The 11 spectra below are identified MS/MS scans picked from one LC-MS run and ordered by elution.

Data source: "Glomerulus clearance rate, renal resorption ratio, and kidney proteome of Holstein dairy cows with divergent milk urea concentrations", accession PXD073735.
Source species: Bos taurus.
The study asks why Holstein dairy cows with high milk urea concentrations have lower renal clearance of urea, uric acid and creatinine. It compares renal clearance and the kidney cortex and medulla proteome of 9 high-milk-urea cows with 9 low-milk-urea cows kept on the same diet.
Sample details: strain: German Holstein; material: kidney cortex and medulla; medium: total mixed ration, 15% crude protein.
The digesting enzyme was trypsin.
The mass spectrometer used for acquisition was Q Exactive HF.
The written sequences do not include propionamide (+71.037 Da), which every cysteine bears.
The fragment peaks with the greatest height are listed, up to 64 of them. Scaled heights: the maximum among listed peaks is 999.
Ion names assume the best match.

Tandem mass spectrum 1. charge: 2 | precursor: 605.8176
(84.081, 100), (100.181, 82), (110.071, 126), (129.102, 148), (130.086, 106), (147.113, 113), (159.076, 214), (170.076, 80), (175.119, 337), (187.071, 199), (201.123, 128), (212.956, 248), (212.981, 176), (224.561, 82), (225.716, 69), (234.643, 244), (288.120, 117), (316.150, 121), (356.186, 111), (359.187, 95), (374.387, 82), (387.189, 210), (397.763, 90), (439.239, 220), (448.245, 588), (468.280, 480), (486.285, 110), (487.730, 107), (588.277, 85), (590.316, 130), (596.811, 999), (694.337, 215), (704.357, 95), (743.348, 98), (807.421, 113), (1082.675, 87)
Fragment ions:
175.119: y1 +R
468.280: y3 +HR
356.186: y6²⁺ +GAD
448.245: y8²⁺ +AI
201.123: b2 +VT
316.150: b3 +D
387.189: b4 +A
743.348: b8
694.337: y6-NH3
807.421: y7-NH3
439.239: y8-H2O²⁺
596.811: p-H2O²⁺
159.076: int. DA-CO
187.071: int. DA
288.120: int. TDA
110.071: Imm-H
Peptide: VTDAIGADHRR 99%
Calculated mass: 1209.6214 Da; Precursor error: -0.6 ppm; Matched intensity: 65%; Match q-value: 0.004; Source protein: Dihydroorotate dehydrogenase (quinone), mitochondrial (DHODH, Q5E9W3); Organism: Bos taurus; Neutral mass: 1209.621 Da

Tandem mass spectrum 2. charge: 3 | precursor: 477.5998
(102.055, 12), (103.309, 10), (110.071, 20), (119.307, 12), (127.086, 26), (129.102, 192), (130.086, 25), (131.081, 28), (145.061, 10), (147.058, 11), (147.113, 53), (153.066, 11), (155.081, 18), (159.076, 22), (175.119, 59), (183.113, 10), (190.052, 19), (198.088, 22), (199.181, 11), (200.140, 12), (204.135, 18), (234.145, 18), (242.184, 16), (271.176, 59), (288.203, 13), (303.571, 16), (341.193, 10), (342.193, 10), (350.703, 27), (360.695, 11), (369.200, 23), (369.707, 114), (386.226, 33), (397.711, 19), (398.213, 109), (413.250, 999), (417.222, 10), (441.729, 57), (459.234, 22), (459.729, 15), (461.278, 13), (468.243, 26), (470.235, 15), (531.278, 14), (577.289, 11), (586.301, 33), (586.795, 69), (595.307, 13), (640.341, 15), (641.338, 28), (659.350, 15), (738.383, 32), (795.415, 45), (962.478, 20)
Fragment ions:
147.113: y1 +K
417.222: y7²⁺
962.478: y8 +E
531.278: y9²⁺ +V
595.307: y10²⁺ +Q
659.350: y11²⁺ +K
242.184: b2 +LK
586.301: b10²⁺
129.102: y1-H2O
130.086: y1-NH3
350.703: y6-H2O²⁺
586.795: y10-NH3²⁺
102.055: Imm-E
Peptide: LKQVEDEKNSLK 90%
Calculated mass: 1429.7777 Da; Precursor error: -0.1 ppm; Matched intensity: 20%; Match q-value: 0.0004; Source protein: Myosin-9 (MYH9, F1MQ37); Organism: Bos taurus; Neutral mass: 1429.778 Da

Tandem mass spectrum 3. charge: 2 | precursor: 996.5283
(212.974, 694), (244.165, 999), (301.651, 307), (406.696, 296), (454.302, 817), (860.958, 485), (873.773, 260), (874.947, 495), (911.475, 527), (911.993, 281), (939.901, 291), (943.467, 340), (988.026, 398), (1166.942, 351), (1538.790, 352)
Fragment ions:
244.165: y2 +PK
454.302: y4 +PL
860.958: y15²⁺
911.475: y16²⁺ +T
943.467: b9
874.947: b16²⁺
988.026: p-NH3²⁺
Peptide: GITGIEDKESWHGKPLPK 90%
Calculated mass: 1991.0476 Da; Precursor error: -2.8 ppm; Matched intensity: 59%; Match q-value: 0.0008; Source protein: Transketolase (TKT, Q6B855); Organism: Bos taurus; Neutral mass: 1991.042 Da

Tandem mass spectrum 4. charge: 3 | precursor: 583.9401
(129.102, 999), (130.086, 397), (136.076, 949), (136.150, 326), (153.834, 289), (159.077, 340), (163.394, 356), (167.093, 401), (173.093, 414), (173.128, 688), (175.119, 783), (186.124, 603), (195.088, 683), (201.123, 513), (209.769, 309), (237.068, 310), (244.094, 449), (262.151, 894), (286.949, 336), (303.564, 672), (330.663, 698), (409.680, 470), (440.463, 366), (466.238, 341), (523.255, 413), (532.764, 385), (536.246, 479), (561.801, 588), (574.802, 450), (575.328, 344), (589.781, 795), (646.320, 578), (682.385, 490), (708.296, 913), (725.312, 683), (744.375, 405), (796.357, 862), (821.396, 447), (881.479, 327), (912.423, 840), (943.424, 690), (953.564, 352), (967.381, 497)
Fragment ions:
175.119: y1 +R
262.151: y2 +S
725.312: y6
796.357: y7 +A
943.424: y8 +F
195.088: b2 +GH
523.255: b6
330.663: b7²⁺ +H
708.296: y6-NH3
167.093: a2
Peptide: GHSAAVHFFAFSNDSR 99%
Calculated mass: 1748.8019 Da; Precursor error: -2.0 ppm; Matched intensity: 30%; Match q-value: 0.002; Source protein: Transducin beta-like protein 2 (TBL2, Q0P5H6); Organism: Bos taurus; Neutral mass: 1748.798 Da

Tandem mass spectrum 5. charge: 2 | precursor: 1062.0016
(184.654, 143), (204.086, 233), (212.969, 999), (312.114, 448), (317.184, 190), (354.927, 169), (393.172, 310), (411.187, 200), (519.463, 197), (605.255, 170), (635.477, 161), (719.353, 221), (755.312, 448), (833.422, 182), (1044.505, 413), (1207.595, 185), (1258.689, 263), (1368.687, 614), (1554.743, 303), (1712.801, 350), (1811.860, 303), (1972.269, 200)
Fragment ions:
719.353: y5
1044.505: y8 +PEV
1368.687: y11 +PIN
1554.743: y13 +GE
1712.801: y15 +SA
1811.860: y16 +V
312.114: b2 +HC
411.187: b3 +V
755.312: b7
393.172: b3-H2O
Peptide: HCVSAGEPINPEVTEQWR 90%
Calculated mass: 2121.9902 Da; Precursor error: -0.7 ppm; Matched intensity: 54%; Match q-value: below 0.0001; Source protein: medium-chain acyl-CoA ligase (ACSM3, F1MES1); Organism: Bos taurus; Neutral mass: 2121.989 Da

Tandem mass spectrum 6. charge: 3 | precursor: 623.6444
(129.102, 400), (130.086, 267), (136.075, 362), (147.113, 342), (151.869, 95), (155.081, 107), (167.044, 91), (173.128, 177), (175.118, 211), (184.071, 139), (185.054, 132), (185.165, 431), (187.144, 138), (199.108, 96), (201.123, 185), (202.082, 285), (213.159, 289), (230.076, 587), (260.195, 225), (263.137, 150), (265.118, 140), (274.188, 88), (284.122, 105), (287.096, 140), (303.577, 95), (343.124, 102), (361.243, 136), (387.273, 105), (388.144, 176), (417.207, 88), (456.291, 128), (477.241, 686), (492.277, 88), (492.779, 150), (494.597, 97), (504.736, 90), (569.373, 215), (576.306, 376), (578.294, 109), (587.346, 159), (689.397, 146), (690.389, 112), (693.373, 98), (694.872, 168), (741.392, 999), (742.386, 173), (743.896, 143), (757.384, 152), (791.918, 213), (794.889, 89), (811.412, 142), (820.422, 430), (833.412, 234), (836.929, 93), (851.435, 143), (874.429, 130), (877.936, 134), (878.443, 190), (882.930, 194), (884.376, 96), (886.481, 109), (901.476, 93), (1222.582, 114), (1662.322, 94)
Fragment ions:
147.113: y1 +K
260.195: y2 +L
361.243: y3 +T
741.392: y12²⁺
791.918: y13²⁺ +T
820.422: y14²⁺ +G
877.936: y15²⁺ +D
230.076: b2 +ND
287.096: b3 +G
388.144: b4 +T
129.102: y1-H2O
130.086: y1-NH3
811.412: y14-H2O²⁺
202.082: a2
136.075: Imm-Y
878.443: y15²⁺ isotope
Peptide: NDGTPERPYFMSLTLK 90%
Calculated mass: 1867.9138 Da; Precursor error: -1.3 ppm; Matched intensity: 40%; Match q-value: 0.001; Source protein: Choline transporter-like protein 2 (SLC44A2, A5D7H3); Organism: Bos taurus; Neutral mass: 1867.911 Da

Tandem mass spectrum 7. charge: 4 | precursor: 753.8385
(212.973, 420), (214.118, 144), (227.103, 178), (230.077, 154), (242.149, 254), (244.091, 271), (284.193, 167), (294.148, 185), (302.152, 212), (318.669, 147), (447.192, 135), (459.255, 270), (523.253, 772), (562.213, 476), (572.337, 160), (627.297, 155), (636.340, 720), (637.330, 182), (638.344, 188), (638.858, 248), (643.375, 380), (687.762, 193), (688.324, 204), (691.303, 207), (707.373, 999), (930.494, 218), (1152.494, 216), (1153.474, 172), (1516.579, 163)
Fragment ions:
294.148: y2 +M(ox)K
523.253: y4 +TQ
636.340: y5 +I
318.669: y5²⁺
707.373: y6 +A
242.149: b3 +VAA
688.324: b7
1516.579: b13
459.255: y4-CH4SO
572.337: y5-CH4SO
643.375: y6-CH4SO
214.118: int. NV
227.103: int. PE
230.077: int. DN
244.091: int. GGE
284.193: int. VAI
562.213: int. PEGYD
Peptide: VAAPEGYDCYFDNVGGEFSNVAITQM(ox)K 90%
Calculated mass: 3011.3317 Da; Precursor error: -2.3 ppm; Matched intensity: 69%; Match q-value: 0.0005; Source protein: Prostaglandin reductase 1 (PTGR1, F1N2W0); Organism: Bos taurus; Neutral mass: 3011.325 Da

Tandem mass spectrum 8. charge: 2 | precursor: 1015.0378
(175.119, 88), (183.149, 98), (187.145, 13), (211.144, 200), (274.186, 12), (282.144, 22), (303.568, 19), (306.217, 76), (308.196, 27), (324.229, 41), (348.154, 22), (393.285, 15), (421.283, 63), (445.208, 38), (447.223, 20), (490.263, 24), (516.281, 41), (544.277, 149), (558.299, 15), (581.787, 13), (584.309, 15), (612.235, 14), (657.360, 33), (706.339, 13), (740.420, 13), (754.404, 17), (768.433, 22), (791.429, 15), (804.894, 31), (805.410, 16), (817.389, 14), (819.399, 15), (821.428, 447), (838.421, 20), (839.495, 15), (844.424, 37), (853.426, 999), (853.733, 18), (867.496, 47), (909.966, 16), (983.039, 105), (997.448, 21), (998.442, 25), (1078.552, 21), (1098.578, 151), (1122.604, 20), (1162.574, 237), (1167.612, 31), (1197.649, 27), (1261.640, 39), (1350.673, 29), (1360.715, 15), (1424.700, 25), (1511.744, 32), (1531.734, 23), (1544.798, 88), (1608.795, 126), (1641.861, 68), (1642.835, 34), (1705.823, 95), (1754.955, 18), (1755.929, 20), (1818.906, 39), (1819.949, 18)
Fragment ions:
175.119: y1 +R
490.263: y4 +LSD
706.339: y6 +SE
1162.574: y10
581.787: y10²⁺
1261.640: y11 +V
1424.700: y12 +Y
1511.744: y13 +S
1608.795: y14 +P
804.894: y14²⁺
1705.823: y15 +P
853.426: y15²⁺
1818.906: y16 +L
909.966: y16²⁺
211.144: b2 +LP
324.229: b3 +L
421.283: b4 +P
768.433: b7 +PSY
867.496: b8 +V
1098.578: y10-CH4SO
1197.649: y11-CH4SO
1360.715: y12-CH4SO
1544.798: y14-CH4SO
821.428: y15-CH4SO²⁺
844.424: y15-H2O²⁺
306.217: b3-H2O
183.149: a2
393.285: a4
839.495: a8
983.039: p-CH4SO²⁺
282.144: int. PPS
308.196: int. PLP
348.154: int. PSY
445.208: int. PPSY
447.223: int. PSYV
544.277: int. PPSYV
Peptide: LPLPPSYVPVM(ox)LSELSDR 99%
Calculated mass: 2028.0602 Da; Precursor error: +0.4 ppm; Matched intensity: 85%; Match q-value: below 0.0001; Source protein: UDP-glucuronosyltransferase (LOC100138908, A0A3Q1LYU5); Organism: Bos taurus; Neutral mass: 2028.061 Da

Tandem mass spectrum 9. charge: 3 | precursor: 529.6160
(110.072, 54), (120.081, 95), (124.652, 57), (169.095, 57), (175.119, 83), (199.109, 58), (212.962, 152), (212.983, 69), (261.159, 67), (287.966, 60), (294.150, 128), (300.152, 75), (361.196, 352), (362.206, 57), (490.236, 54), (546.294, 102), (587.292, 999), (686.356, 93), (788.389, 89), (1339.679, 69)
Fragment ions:
175.119: y1 +R
361.196: y2 +W
490.236: y3 +E
587.292: y4 +P
294.150: y4²⁺
686.356: y5 +V
300.152: b3 +ADI
546.294: b5 +FV
788.389: b7 +QN
261.159: int. IF
120.081: Imm-F
Peptide: ADIFVQNLVPEWR 99%
Calculated mass: 1585.8253 Da; Precursor error: +0.6 ppm; Matched intensity: 77%; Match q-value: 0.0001; Source protein: Solute carrier family 12 member 3 (SLC12A3, F1MD59); Organism: Bos taurus; Neutral mass: 1585.826 Da

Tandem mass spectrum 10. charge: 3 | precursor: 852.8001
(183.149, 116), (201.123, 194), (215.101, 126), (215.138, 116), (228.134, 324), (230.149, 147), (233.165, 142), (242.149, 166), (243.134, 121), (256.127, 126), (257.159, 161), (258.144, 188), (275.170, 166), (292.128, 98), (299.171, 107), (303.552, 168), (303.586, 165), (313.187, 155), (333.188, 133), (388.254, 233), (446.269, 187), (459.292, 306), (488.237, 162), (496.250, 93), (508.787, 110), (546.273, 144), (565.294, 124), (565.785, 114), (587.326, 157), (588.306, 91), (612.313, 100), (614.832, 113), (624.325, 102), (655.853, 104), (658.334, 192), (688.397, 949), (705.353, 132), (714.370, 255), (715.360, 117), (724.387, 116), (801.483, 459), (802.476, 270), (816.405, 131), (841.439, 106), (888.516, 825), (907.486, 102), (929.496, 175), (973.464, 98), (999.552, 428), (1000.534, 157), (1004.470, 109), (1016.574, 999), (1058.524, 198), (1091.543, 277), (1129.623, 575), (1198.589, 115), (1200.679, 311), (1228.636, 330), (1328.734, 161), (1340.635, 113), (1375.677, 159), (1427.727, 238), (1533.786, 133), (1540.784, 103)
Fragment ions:
275.170: y2 +QK
388.254: y3 +L
459.292: y4 +A
688.397: y6 +TQ
801.483: y7 +I
888.516: y8 +S
1016.574: y9 +Q
508.787: y9²⁺
1200.679: y11 +AI
1328.734: y12 +Q
230.149: b2 +TK
488.237: b4 +EE
658.334: b6 +VA
715.360: b7 +G
816.405: b8 +T
929.496: b9 +L
1058.524: b10 +E
565.294: b11²⁺ +A
1228.636: b12 +V
614.832: b12²⁺
1427.727: b14 +QA
714.370: b14²⁺
257.159: y2-H2O
258.144: y2-NH3
999.552: y9-NH3
201.123: int. SI
215.138: int. TL
228.134: int. VQ
242.149: int. IQ
243.134: int. LE
299.171: int. AVQ
313.187: int. QAI
Peptide: TKEEVAGTLEAVQAIQSITQALQK 99%
Calculated mass: 2555.3806 Da; Precursor error: -0.9 ppm; Matched intensity: 65%; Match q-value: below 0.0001; Source protein: F-BAR domain only protein 2 (FCHO2, A0A3Q1NNG9); Organism: Bos taurus; Neutral mass: 2555.378 Da

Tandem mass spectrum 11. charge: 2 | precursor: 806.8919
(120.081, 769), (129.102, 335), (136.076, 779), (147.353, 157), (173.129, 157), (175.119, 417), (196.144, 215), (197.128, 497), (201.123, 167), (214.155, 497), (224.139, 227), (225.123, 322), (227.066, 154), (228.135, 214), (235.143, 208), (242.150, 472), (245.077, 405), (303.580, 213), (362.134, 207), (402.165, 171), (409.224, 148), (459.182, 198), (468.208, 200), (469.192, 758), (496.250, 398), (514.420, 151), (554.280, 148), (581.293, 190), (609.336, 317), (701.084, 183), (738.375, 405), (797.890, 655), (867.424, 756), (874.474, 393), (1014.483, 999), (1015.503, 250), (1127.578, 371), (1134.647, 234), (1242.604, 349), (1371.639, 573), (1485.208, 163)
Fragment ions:
175.119: y1 +R
409.224: y3 +FS
496.250: y4 +S
609.336: y5 +L
738.375: y6 +E
867.424: y7 +E
1014.483: y8 +F
1127.578: y9 +L
1242.604: y10 +D
1371.639: y11 +E
242.150: b2 +QL
224.139: b2-H2O
225.123: b2-NH3
468.208: b4-H2O
469.192: b4-NH3
581.293: b5-H2O
214.155: a2
797.890: p-H2O²⁺
173.129: int. LS-CO
201.123: int. LS
227.066: int. ED-H2O
245.077: int. ED
120.081: Imm-F
Peptide: QLEDLFEELSFSR 90%
Calculated mass: 1611.7781 Da; Precursor error: -5.5 ppm; Matched intensity: 67%; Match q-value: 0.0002; Source protein: A-kinase anchoring protein 9 (AKAP9, A0A3Q1MK49); Organism: Bos taurus; Neutral mass: 1611.769 Da